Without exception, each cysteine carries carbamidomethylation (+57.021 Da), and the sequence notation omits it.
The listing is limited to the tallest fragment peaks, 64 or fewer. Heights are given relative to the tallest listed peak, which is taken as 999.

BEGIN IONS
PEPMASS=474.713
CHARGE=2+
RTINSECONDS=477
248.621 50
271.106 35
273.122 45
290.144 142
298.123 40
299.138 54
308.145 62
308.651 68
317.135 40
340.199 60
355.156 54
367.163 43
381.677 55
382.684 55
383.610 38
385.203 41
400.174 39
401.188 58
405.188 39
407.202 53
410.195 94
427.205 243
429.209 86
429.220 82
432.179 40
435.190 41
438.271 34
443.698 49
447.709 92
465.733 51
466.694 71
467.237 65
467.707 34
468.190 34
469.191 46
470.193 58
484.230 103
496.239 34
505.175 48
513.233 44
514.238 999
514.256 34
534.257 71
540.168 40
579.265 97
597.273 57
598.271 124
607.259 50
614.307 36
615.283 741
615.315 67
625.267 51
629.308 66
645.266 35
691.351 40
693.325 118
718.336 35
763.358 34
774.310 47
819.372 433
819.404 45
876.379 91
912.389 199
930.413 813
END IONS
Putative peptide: EGFTSHDR, 0.99
Bond coverage: 7 of 7
Residues the ladder does not order: none
Peak assignments: y4-18^2+ 248.621, y2-17 273.122, y2 290.144, y5-18^2+ 299.138, y5^2+ 308.145, y6^2+ 381.677, y7-18^2+ 401.188, y7^2+ 410.195, y3 427.205, b4 435.190, y4 514.238, y5-18 597.273, y5 615.283, b7 774.310, y7 819.372

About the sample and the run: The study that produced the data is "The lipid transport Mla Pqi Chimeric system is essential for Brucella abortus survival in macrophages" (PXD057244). The analysed material came from Brucella abortus. Cells lysed with DDM buffer and sonicated; avidin blocking; MpcA-StrepTag affinity purification on MagStrep XT beads; FASP tryptic digestion; LC-MS/MS on a timsTOF Pro. Recorded for this sample: material: cell lysate; extract: Strep-tag affinity pull-down of MpcA (MagStrep XT beads). The digest was prepared with trypsin. The peptides were measured on timsTOF Pro.